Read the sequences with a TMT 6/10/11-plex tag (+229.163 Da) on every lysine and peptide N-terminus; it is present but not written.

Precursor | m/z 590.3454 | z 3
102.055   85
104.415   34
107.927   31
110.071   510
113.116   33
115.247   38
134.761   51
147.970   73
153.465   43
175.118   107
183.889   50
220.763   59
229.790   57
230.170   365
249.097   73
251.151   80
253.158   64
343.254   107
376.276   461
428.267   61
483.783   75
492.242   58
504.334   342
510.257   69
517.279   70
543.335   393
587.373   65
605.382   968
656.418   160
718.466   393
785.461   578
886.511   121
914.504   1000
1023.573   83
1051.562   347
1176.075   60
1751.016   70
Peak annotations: y(1)+ +K (376.276), y(2)+ +Q (504.334), y(3)+ +T (605.382), y(4)+ +L (718.466), y(5)++ +H (428.267), b(1)+ +I (343.254), b(3)+ +AE (543.335), b(4)+ +L (656.418), b(5)+ +E (785.461), b(6)+ +E (914.504), b(7)+ +H (1051.562), y(3)-H2O+ (587.373), y(6)-H2O++ (483.783), b(7)-H2O++ (517.279), a(6)+ (886.511), a(7)+ (1023.573), int. HL (251.151), Imm-E (102.055), Imm-H (110.071), cleaved tag (230.170)
Likeliest peptide: IAELEEHLTQK (confidence 99%)
Share of listed intensity explained: 87% | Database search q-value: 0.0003 | Protein: Golgin A4 (GOLGA4, A0A8P0PQR9) | Order taken from the database: A2-E3

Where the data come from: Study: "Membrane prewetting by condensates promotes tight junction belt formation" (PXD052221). The biological material was derived from Canis lupus familiaris. The sample: strain: MDCK-II. Peptides were generated by digestion with trypsin. The instrument was Orbitrap Fusion Lumos.